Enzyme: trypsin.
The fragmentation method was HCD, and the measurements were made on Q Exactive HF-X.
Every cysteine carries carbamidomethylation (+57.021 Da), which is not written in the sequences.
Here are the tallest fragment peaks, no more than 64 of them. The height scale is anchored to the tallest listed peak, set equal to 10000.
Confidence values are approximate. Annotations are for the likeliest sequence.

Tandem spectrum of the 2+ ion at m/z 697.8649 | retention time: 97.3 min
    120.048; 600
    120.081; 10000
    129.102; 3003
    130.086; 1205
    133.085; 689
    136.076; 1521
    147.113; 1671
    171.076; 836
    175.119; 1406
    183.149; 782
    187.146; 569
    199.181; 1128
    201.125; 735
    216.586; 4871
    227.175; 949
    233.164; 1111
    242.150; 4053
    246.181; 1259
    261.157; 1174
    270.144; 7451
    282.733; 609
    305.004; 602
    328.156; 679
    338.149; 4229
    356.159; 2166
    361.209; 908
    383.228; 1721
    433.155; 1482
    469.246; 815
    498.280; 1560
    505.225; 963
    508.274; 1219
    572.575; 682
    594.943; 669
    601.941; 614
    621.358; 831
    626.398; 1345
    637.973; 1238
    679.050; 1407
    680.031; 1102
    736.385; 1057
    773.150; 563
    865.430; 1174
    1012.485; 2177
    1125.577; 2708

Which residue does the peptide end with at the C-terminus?
Residue: lysine (K).

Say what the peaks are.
{"y1": 147.113, "y2": 246.181, "y3": 361.209, "y4": 508.274, "y5": 621.358, "y6": 736.385, "y7": 865.430, "y8": 1012.485, "y9": 1125.577, "b2": 171.076, "b3": 270.144, "b4": 383.228, "y1-H2O": 129.102, "y1-NH3": 130.086, "a3": 242.150, "LF-CO internal": 233.164, "LF internal": 261.157, "LFED internal": 505.225, "Imm-F": 120.081}

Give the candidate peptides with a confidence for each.
[Acetyl]-AGVLFEDIFDVK
Assignment confidence: firm, 99%

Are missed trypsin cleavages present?
Zero missed sites.